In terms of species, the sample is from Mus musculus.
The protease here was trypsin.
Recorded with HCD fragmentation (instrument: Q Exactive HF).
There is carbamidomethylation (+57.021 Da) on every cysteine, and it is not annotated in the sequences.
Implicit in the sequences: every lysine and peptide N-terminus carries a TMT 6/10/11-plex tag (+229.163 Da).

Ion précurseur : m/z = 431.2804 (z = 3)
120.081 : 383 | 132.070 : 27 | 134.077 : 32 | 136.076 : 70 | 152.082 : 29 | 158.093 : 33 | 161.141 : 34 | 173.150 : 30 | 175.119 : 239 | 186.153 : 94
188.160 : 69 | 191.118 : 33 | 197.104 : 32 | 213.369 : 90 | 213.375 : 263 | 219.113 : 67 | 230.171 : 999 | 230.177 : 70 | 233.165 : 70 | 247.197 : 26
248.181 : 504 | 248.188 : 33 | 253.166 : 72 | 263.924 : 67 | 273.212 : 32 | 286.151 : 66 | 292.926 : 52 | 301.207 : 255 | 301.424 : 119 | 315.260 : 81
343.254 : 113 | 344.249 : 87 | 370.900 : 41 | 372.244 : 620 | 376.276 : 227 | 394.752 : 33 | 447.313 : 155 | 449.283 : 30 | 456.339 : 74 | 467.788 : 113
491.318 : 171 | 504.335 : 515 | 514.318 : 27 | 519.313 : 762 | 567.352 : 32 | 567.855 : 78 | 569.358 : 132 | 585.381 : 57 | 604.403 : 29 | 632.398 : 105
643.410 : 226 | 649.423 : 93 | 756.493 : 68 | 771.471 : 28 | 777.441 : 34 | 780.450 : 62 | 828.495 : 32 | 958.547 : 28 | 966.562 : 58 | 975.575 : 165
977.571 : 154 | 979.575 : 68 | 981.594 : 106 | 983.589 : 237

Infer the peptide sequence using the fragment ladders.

The neutral mass of the precursor (m/z 431.2804, 3+) is 1290.819 Da.

y ions, from the C-terminus, starting at water plus a proton (19.018):
y1 376.276: +357.258 = K(+229.16)
y2 447.313: +71.037 = A
y3 504.335: +57.022 = G
From the end of the y ladder to the whole peptide (MH+): 787.49 = a gap, not read here

The b series is read from the N-terminus and starts from a proton (1.007):
b1 301.207: +300.200 = A with the terminal +229.16
b2 372.244: +71.037 = A
b3 519.313: +147.069 = F
b4 632.398: +113.085 = L/I

Between the cleavages of b 632.398 and y 504.335, by the precursor mass: 156.10 = R

Calculated mass 1290.818 Da; matched peptide AAFIRGAK. Telling L from I takes more than these masses.

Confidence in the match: 99%
Identified fragments: 120.081 [imm. F], 191.118 [int(AF-CO)], 219.113 [int(AF)], 230.171 [whole tag], 273.212 [a1], 301.207 [b1], 344.249 [a2], 372.244 [b2], 376.276 [y1], 394.752 [b5(2+)], 447.313 [y2], 491.318 [a3], 504.335 [y3], 519.313 [b3], 604.403 [a4], 632.398 [b4], 643.410 [y4-NH3], 756.493 [y5-NH3], 771.471 [b5-NH3], 828.495 [b6-NH3]